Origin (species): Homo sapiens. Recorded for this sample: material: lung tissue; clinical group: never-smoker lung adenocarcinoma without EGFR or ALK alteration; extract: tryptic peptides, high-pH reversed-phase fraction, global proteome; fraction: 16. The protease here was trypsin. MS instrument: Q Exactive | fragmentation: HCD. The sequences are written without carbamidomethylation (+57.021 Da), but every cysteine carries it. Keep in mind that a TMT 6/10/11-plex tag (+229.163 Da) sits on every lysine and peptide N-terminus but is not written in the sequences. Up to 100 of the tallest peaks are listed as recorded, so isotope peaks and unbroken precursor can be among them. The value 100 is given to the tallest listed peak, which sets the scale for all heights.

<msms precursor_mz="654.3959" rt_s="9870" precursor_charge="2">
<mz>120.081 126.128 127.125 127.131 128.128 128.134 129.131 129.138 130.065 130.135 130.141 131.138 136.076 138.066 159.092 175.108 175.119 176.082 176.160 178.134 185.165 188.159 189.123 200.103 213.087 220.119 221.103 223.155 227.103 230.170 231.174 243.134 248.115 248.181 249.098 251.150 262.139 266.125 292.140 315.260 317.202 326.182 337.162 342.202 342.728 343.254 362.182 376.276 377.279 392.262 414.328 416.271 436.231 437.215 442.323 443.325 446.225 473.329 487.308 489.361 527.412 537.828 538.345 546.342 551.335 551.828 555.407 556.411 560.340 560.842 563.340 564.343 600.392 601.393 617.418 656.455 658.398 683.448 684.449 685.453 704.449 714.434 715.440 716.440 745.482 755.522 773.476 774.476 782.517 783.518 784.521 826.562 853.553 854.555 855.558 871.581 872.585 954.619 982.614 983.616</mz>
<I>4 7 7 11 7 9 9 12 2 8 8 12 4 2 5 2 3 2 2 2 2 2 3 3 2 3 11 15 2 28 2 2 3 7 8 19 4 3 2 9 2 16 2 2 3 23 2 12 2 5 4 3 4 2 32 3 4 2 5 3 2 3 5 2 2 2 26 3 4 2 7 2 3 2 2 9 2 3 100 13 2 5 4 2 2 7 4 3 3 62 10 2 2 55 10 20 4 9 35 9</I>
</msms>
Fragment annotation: 189.123 is y2; 326.182 is y3; 343.254 is b1; 442.323 is b2; 555.407 is b3; 684.449 is b4; 783.518 is b5; 854.555 is b6; 982.614 is b7; 560.340 is b8²⁺; 436.231 is y4-H2O; 437.215 is y4-NH3; 551.335 is b8-H2O²⁺; 551.828 is b8-NH3²⁺; 315.260 is a1; 414.328 is a2; 527.412 is a3; 656.455 is a4; 755.522 is a5; 826.562 is a6; 954.619 is a7; 200.103 is AQ internal; 223.155 is HL-CO internal; 243.134 is LE internal; 251.150 is HL internal; 266.125 is QH internal; 337.162 is AQH internal; 342.202 is VLE internal; 230.170 is whole tag; 126.128 is reporter; 127.125 is reporter; 127.131 is reporter; 128.128 is reporter; 128.134 is reporter; 129.131 is reporter; 129.138 is reporter; 130.135 is reporter; 130.141 is reporter; 131.138 is reporter; 231.174 is whole tag+i; 443.325 is b2+i; 556.411 is b3+i; 560.842 is b8²⁺+i; 685.453 is b4+i; 784.521 is b5+i; 855.558 is b6+i; 983.616 is b7+i
Proposed peptides:
* LVLEVAQHLG - 99%
PTMs: only the fixed ones | Elemental formula: C57[13C]4H103N14[15N]O16 | Calculated mass: 1306.7812 Da | Precursor mass error: -3.0 ppm | Protein: ATP synthase F(1) complex subunit beta, mitochondrial (ATP5F1B, P06576) | Protein positions: 95-104 | Precursor neutral mass: 1306.777 Da | Cleavage: one end was not made by the enzyme | Order taken from the database: L9-G10